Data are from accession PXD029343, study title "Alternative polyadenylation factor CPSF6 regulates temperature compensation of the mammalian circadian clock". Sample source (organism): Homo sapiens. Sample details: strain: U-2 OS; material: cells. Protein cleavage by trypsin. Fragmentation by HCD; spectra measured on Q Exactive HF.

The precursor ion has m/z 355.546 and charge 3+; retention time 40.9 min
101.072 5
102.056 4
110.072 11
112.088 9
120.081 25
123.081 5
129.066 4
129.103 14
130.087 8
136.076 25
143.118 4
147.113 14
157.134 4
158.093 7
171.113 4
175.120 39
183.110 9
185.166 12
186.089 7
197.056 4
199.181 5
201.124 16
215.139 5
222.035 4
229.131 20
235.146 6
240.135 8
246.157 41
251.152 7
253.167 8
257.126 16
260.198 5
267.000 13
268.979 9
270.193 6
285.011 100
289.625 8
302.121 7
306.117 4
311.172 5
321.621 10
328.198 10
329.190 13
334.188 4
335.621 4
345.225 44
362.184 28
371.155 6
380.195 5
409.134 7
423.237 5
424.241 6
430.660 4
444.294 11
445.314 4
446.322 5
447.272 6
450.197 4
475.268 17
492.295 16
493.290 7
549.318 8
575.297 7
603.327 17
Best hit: ELHLQVVAR
Estimated confidence: 99%
Other possibilities: none in contention
PTMs: none; Formula: C47H81N15O13; Theoretical neutral mass: 1063.6138 Da; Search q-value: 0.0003; Source protein: Conserved oligomeric Golgi complex subunit 5 (COG5, Q9UP83); Protein positions: 105-113
Fragment assignments:
101.072 5 immonium Q
102.056 4 a1
110.072 11 immonium H
112.088 9 immonium R-NH3
120.081 25 unassigned
123.081 5 unassigned
129.066 4 unassigned
129.103 14 unassigned
130.087 8 unassigned
136.076 25 unassigned
143.118 4 unassigned
147.113 14 unassigned
157.134 4 unassigned
158.093 7 y1-NH3
171.113 4 unassigned
175.120 39 y1
183.110 9 unassigned
185.166 12 unassigned
186.089 7 unassigned
197.056 4 unassigned
199.181 5 unassigned
201.124 16 unassigned
215.139 5 a2
222.035 4 unassigned
229.131 20 y2-NH3
235.146 6 unassigned
240.135 8 unassigned
246.157 41 y2
251.152 7 unassigned
253.167 8 unassigned
257.126 16 unassigned
260.198 5 unassigned
267.000 13 unassigned
268.979 9 unassigned
270.193 6 unassigned
285.011 100 unassigned
289.625 8 unassigned
302.121 7 unassigned
306.117 4 unassigned
311.172 5 b5^2+
321.621 10 unassigned
328.198 10 y3-NH3
329.190 13 unassigned
334.188 4 unassigned
335.621 4 unassigned
345.225 44 y3
362.184 28 b3-H2O
371.155 6 unassigned
380.195 5 b3
409.134 7 unassigned
423.237 5 unassigned
424.241 6 unassigned
430.660 4 unassigned
444.294 11 y4
445.314 4 unassigned
446.322 5 unassigned
447.272 6 unassigned
450.197 4 unassigned
475.268 17 b4-H2O
492.295 16 int. LHLQ
493.290 7 unassigned
549.318 8 unassigned
575.297 7 unassigned
603.327 17 b5-H2O